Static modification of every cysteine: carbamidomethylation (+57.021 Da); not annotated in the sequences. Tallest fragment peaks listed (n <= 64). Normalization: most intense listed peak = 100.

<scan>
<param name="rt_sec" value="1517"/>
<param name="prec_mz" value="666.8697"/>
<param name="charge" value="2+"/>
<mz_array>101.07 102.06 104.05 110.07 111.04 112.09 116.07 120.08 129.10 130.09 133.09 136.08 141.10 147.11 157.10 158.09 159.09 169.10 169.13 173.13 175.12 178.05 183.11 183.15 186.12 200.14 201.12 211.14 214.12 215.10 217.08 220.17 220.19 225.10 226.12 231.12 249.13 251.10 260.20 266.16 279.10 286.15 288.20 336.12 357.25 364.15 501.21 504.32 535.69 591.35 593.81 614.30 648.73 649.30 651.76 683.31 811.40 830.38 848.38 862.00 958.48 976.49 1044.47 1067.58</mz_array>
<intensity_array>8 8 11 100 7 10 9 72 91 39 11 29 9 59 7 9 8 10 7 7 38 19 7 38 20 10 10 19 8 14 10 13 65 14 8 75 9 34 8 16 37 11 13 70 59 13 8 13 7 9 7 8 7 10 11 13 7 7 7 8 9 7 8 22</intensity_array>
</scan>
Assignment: KHSEFISFPIK
Match confidence: confident, 99%
Other contenders: none
Mods: none
Monoisotopic mass: 1331.7238 Da
Share of listed intensity explained: 42%
Bond coverage: 6 of 10
Species: Plasmodium falciparum
Neutral mass: 1331.725 Da
What each peak is:
102.06 immonium E
110.07 immonium H
120.08 immonium F
129.10 y1-H2O
130.09 y1-NH3
147.11 y1
249.13 b2-NH3
260.20 y2
266.16 b2
357.25 y3
364.15 internal SEF
501.21 internal HSEF
504.32 y4
591.35 y5
593.81 b10^2+
958.48 b8-H2O
976.49 b8
1067.58 y9

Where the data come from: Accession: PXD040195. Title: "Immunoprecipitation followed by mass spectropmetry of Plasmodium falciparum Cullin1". Taxonomy: Plasmodium falciparum 3D7. Experimental condition: material: parasite lysate (asexual erythrocytic stages); genotype: PfCullin-1 GFP knock-in; treatment: GFP-Trap immunoprecipitation; time: asynchronous culture; medium: RPMI 1640-albumax with human erythrocytes; extract: GFP-Trap eluate, in-gel tryptic digest. For digestion, trypsin was used. Acquired on Q Exactive HF with HCD.